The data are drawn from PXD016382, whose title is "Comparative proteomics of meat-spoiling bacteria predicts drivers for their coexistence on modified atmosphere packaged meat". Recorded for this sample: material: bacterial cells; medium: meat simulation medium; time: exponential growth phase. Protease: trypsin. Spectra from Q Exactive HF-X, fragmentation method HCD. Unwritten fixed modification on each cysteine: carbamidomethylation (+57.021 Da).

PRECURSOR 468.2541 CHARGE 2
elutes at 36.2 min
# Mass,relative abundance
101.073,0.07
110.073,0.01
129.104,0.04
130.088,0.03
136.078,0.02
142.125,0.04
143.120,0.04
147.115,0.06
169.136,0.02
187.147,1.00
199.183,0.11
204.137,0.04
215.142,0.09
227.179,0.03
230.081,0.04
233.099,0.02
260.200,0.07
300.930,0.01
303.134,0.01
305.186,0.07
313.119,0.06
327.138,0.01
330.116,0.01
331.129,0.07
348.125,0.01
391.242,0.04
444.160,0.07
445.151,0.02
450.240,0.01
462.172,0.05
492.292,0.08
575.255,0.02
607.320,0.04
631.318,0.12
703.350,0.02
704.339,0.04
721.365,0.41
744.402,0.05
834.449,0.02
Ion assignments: 187.147 = a2 | 721.365 = y6 | 215.142 = b2 | 492.292 = y4 | 331.129 = int(NDT) | 260.200 = y2 | 313.119 = int(NDT-H2O) | 147.115 = y1 | 462.172 = int(NDTM) | 704.339 = y6-NH3 | 129.104 = y1-H2O | 607.320 = y5 | 391.242 = y3 | 230.081 = int(ND) | 130.088 = y1-NH3 | 834.449 = y7 | 703.350 = y6-H2O | 233.099 = int(TM) | 348.125 = int(DTM) | 330.116 = int(DTM-H2O)
ID: TINDTMLK
ID confidence: confident
Mods: none
Molecular formula: C39H70N10O14S
Intensity explained: 74%
Bonds covered: 7 of 7
Residues the ladder does not order: none